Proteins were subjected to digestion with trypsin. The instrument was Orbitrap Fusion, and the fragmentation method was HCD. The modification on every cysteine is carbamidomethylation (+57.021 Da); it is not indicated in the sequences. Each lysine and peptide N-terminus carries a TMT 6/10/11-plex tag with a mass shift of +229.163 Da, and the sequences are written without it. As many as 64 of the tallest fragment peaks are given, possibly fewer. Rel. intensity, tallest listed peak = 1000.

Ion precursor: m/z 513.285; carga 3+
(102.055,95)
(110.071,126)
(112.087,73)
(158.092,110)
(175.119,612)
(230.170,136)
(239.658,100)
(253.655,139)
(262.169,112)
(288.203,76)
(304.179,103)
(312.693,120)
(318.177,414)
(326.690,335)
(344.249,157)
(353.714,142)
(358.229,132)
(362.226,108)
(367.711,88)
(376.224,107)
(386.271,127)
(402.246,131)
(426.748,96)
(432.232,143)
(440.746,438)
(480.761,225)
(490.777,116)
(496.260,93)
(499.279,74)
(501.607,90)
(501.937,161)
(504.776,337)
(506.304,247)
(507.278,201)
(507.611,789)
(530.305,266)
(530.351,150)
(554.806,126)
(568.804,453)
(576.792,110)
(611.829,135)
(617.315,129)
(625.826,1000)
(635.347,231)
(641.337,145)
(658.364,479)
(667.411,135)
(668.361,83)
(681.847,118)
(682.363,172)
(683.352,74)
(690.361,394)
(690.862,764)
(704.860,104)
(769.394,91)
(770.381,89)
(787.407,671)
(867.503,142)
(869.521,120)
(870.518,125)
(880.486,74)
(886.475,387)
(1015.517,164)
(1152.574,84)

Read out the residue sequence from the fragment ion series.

Precursor at m/z 513.285 and 3+, hence neutral mass 1536.833 Da.

The y ions, taken from the C-terminus, build up from water plus a proton (19.018):
y1 175.119: +156.101 = R
y2 288.203: +113.084 = L/I
y3 402.246: +114.043 = N
y4 530.305: +128.059 = Q
y5 658.364: +128.059 = Q
y6 787.407: +129.043 = E
y7 886.475: +99.068 = V
y8 1015.517: +129.042 = E
y9 1152.574: +137.057 = H
The last y ion falls 385.27 short of MH+, which corresponds to R with the terminal +229.16

b ladder (N-terminus first), start = proton (1.007):
b1 386.271: +385.264 = R with the terminal +229.16
b(n) 880.486: +494.215 = an unresolved gap

The peptide RHEVEQQNIR is the match, with a theoretical mass of 1536.832 Da. Telling L from I takes more than these masses.

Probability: 0.99
Peak assignments:
m/z 102.055: E immonium
m/z 110.071: H immonium
m/z 112.087: R-NH3 immonium
m/z 158.092: y1-NH3
m/z 175.119: y1
m/z 230.170: tag ion
m/z 253.655: b2-NH3^2
m/z 262.169: b2^2
m/z 288.203: y2
m/z 318.177: b3-NH3^2
m/z 326.690: b3^2
m/z 367.711: b4-NH3^2
m/z 376.224: b4^2
m/z 386.271: b1
m/z 402.246: y3
m/z 432.232: b5-NH3^2
m/z 440.746: b5^2
m/z 496.260: b6-NH3^2
m/z 504.776: b6^2
m/z 506.304: b2-NH3
m/z 507.278: prec-H2O^3
m/z 507.611: prec-NH3^3
m/z 530.305: y4
m/z 568.804: b7^2
m/z 576.792: y9^2
m/z 617.315: b8-NH3^2
m/z 625.826: b8^2
m/z 635.347: b3-NH3
m/z 641.337: y5-NH3
m/z 658.364: y5
m/z 682.363: b9^2
m/z 769.394: y6-H2O
m/z 770.381: y6-NH3
m/z 787.407: y6
m/z 880.486: b5
m/z 886.475: y7
m/z 1015.517: y8
m/z 1152.574: y9